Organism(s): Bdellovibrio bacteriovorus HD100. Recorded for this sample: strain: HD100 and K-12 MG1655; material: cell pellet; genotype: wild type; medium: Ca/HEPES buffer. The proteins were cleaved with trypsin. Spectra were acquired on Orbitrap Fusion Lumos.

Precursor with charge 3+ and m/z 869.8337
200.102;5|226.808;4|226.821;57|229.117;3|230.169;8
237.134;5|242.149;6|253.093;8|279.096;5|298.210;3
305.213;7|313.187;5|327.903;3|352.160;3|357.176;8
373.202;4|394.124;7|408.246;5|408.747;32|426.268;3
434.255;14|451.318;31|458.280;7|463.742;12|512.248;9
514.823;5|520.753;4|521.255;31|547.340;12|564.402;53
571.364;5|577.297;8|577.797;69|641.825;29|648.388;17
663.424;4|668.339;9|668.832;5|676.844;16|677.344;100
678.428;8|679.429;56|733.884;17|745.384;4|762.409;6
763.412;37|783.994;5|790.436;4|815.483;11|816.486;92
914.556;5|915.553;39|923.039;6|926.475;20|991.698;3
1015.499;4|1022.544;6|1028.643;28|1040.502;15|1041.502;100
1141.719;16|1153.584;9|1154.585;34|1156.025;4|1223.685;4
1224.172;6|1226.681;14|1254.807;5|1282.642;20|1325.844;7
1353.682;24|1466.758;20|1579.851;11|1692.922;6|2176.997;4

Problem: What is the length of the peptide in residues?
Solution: A total of 17 residues.

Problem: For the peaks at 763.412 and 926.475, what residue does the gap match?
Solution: The gap amounts to 163.063; the matching residue is tyrosine (Y) at residue mass 163.063.

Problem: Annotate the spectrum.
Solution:
200.102,int. QA
229.117,int. DL
237.134,int. VH
242.149,int. LQ
253.093,int. HD
279.096,int. DY
298.210,int. ALL
305.213,whole tag
313.187,int. LQA
352.160,int. VHD
357.176,int. DLQ
394.124,int. DYD
408.747,y4++
426.268,int. LQAL
434.255,b1
451.318,y1
458.280,y5++
514.823,y6++
547.340,b2
564.402,y2
571.364,y7++
648.388,b3
663.424,y9++
679.429,y3
763.412,b4
783.994,y11++
816.486,y4
915.553,y5
923.039,y13++
926.475,b5
1022.544,b15++
1028.643,y6
1041.502,b6
1141.719,y7
1154.585,b7
1254.807,y8
1282.642,b8
1325.844,y9
1353.682,b9
1466.758,b10
1579.851,b11
1692.922,b12

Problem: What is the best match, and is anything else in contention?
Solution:
1. (+304.21)-ELTDYDLQALLLVHDLK(+304.21), 0.99